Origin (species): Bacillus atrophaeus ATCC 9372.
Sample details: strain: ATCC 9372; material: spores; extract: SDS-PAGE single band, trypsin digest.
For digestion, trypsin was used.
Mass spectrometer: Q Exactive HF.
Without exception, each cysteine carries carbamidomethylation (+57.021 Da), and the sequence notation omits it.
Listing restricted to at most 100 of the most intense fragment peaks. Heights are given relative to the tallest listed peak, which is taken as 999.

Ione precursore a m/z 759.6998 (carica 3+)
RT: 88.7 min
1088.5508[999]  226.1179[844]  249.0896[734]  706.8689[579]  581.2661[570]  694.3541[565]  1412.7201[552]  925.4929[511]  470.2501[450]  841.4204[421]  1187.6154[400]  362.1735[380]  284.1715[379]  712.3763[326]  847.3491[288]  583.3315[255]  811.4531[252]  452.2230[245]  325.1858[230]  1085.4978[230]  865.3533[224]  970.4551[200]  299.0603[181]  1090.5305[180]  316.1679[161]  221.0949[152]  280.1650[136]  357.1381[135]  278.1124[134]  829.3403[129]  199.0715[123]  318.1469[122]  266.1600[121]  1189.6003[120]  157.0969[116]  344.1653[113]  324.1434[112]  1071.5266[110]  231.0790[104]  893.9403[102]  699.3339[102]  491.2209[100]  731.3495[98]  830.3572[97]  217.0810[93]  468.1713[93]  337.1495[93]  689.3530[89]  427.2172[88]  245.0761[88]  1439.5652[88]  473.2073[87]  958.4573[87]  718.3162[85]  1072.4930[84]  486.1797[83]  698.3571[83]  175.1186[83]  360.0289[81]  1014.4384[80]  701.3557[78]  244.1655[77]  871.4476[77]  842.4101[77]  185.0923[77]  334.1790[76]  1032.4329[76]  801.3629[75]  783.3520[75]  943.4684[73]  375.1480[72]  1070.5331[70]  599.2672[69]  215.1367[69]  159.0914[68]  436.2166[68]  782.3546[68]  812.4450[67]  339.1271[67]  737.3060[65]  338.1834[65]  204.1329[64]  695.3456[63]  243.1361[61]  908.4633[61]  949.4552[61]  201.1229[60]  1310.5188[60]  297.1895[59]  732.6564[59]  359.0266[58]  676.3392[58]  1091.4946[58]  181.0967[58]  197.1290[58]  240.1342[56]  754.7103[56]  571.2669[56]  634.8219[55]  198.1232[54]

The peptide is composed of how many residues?
19 amino acid residues.

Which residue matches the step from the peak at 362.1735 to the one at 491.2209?
Gap of 129.0474 observed, consistent with residue mass 129.0426 for glutamate (E).

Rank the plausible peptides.
M[Oxidation]TIETGSEPQVYNVEIWHK
How sure: very high

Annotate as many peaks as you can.
284.1715 y2
470.2501 y3
583.3315 y4
712.3763 y5
811.4531 y6
925.4929 y7
1088.5508 y8
1187.6154 y9
1412.7201 y11
706.8689 y11^2+
893.9403 y15^2+
958.4573 y16^2+
249.0896 b2
362.1735 b3
491.2209 b4
865.3533 b8
266.1600 y2-H2O
695.3456 y5-NH3
908.4633 y7-NH3
1070.5331 y8-H2O
1071.5266 y8-NH3
698.3571 y11-NH3^2+
949.4552 y16-H2O^2+
185.0923 b2-CH4SO
231.0790 b2-H2O
344.1653 b3-H2O
427.2172 b4-CH4SO
473.2073 b4-H2O
718.3162 b7-H2O
801.3629 b8-CH4SO
847.3491 b8-H2O
221.0949 a2
334.1790 a3
197.1290 int TI-H2O
198.1232 int PQ-CO
199.0715 int SE-H2O
215.1367 int TI
217.0810 int SE
226.1179 int PQ
278.1124 int YN
324.1434 int WH
325.1858 int PQV
375.1480 int ETGS
701.3557 int PQVYNV
159.0914 immonium W
Further peaks fit a co-eluting peptide: IKENTEDDSYDEFLENYR, charge 3, m/z 760.67; its peaks: y1 175.1186, y2 338.1834, y3 452.2230, y4 581.2661, y5 694.3541, y6 841.4204, y7 970.4551